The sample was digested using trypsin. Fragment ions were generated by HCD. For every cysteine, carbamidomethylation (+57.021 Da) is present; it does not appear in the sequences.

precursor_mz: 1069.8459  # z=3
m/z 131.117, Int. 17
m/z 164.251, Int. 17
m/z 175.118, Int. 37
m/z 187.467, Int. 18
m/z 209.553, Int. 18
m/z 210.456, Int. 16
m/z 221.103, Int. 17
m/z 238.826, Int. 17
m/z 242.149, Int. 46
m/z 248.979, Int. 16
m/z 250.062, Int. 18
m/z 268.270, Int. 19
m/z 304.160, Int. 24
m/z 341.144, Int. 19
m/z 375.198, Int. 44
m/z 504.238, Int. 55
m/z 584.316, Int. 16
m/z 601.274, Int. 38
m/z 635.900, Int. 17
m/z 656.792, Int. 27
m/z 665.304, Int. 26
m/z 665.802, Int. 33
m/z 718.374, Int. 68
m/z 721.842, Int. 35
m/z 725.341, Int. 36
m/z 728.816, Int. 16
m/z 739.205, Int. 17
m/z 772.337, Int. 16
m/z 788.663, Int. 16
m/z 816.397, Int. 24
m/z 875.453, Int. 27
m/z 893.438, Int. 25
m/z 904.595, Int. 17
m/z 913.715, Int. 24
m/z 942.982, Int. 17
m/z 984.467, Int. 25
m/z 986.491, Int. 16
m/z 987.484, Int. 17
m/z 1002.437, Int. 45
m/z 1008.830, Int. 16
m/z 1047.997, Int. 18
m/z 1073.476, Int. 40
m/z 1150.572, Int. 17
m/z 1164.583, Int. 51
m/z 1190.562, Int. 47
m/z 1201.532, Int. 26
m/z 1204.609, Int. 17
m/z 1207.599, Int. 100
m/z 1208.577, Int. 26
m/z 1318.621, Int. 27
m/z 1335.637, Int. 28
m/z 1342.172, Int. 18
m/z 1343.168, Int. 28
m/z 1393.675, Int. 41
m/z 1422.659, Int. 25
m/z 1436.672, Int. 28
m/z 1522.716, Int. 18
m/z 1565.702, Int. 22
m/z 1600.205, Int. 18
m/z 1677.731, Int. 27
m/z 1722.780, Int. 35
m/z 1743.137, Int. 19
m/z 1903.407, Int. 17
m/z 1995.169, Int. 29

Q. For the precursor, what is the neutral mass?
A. By the relation M = (m/z − 1.00728) × 3, M is 3206.516 Da.

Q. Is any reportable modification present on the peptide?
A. Yes, list citrullination on R21.

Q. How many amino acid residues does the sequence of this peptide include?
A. The peptide is 27 residues long.

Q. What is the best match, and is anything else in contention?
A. LQEDKEQMAQQLAEETQGFQR[+0.9840]TLEAER
Est. probability: 0.99

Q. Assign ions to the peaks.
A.
mz,ion
175.12,y1
242.15,b2
304.16,y2
375.20,y3
504.24,y4
601.27,b10^2
656.79,b11-17^2
665.30,b11^2
665.80,b11^2 iso1
718.37,y6
721.84,b12^2
725.34,b6-18
875.45,y7
986.49,y8-17
1002.44,b8
1073.48,b9
1150.57,y9
1190.56,y10-17
1201.53,b10
1207.60,y10
1318.62,y11-17
1335.64,y11
1677.73,y14-17